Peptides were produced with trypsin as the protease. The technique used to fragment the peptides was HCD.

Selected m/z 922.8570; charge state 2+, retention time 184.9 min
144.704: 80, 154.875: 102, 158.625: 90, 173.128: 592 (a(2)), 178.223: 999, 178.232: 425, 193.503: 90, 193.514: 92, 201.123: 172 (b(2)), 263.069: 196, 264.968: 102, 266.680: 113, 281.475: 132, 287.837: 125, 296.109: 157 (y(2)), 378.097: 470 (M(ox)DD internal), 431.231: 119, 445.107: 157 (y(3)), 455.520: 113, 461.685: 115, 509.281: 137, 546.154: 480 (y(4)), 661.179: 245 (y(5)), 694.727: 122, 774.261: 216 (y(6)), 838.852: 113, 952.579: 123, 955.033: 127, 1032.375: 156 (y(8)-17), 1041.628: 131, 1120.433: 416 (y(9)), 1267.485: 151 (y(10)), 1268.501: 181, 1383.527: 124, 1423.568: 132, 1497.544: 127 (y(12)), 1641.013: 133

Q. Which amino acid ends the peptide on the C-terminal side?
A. Lysine, K.

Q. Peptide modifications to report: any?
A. Yes, this peptide carries oxidation on M3, methylthio (MMTS) blocking on C13 and methylthio (MMTS) blocking on C14.

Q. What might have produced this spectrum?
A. TVM(ox)DDFAQFLDTC(mmts)C(mmts)K (prob. 0.99)

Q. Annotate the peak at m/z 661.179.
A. m/z 661.179: y(5), the last 5 residues (DTCCK), charge 1+.

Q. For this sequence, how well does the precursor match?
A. m/z calculated: 922.8552. Resulting error: +1.9 ppm.

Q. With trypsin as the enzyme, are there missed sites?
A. Zero.